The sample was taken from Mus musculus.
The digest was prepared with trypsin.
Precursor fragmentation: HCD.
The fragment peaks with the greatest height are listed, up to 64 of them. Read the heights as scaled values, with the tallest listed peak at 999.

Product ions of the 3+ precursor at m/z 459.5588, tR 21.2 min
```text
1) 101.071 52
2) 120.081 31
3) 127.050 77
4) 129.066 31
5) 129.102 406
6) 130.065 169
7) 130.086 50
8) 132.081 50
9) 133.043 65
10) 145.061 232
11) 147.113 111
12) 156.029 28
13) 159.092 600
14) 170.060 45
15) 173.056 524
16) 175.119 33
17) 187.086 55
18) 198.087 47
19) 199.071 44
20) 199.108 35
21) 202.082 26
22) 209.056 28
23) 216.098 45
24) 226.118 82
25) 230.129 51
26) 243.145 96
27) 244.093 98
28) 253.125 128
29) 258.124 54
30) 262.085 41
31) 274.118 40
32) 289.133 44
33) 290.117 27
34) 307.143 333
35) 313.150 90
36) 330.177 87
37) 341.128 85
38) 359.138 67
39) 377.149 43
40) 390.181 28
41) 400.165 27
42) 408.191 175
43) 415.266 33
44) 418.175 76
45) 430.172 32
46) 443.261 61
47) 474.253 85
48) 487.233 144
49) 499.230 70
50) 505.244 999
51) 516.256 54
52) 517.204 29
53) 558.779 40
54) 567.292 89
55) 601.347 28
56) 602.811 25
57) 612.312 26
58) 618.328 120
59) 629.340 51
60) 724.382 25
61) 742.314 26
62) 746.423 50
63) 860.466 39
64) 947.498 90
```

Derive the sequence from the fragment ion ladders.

The precursor's neutral mass is 1375.655 Da, given m/z 459.5588 and charge 3+.

We read the y series from the C-terminus, starting from water plus a proton (19.018):
y1 147.113: +128.095 = K
y2 307.143: +160.030 = C(+57.02)
y3 408.191: +101.048 = T
y4 505.244: +97.053 = P
y5 618.328: +113.084 = L/I
y6 746.423: +128.095 = K
y7 860.466: +114.043 = N
y8 947.498: +87.032 = S
End of the y ladder to MH+: 429.16 = a gap of unknown composition

Stepping through the b ions from the N-terminus, beginning from a proton (1.007):
b2 173.056: +172.049 = possibly D + G
b3 244.093: +71.037 = A
b4 430.172: +186.079 = W
b5 517.204: +87.032 = S

Sequence with mass gaps: (172.049 Da)AWSNKLPTC[Carbamidomethyl]K. Read L as L or I.

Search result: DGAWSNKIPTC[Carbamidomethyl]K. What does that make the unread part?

Gap 172.049 -> DG (172.048)
Its calculated mass is 1375.655 Da, and the precursor gives 1375.655.

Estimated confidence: 99%
Peak assignments:
147.113: y1
307.143: y2
408.191: y3
505.244: y4
253.125: y4++
618.328: y5
746.423: y6
860.466: y7
947.498: y8
474.253: y8++
567.292: y9++
602.811: y10++
173.056: b2
244.093: b3
430.172: b4
517.204: b5
129.102: y1-H2O
130.086: y1-NH3
289.133: y2-H2O
290.117: y2-NH3
390.181: y3-H2O
487.233: y4-H2O
558.779: y9-NH3++
742.314: b7-NH3
145.061: a2
216.098: a3
101.071: internal GA-CO
129.066: internal GA
199.108: internal PT
202.082: internal SN
230.129: internal AW-CO
243.145: internal NK
258.124: internal AW
262.085: internal TC[Carbamidomethyl]
274.118: internal WS
330.177: internal SNK
341.128: internal PTC[Carbamidomethyl]-H2O
359.138: internal PTC[Carbamidomethyl]
443.261: internal SNKI
516.256: internal WSNK
133.043: immonium C(cam)
159.092: immonium W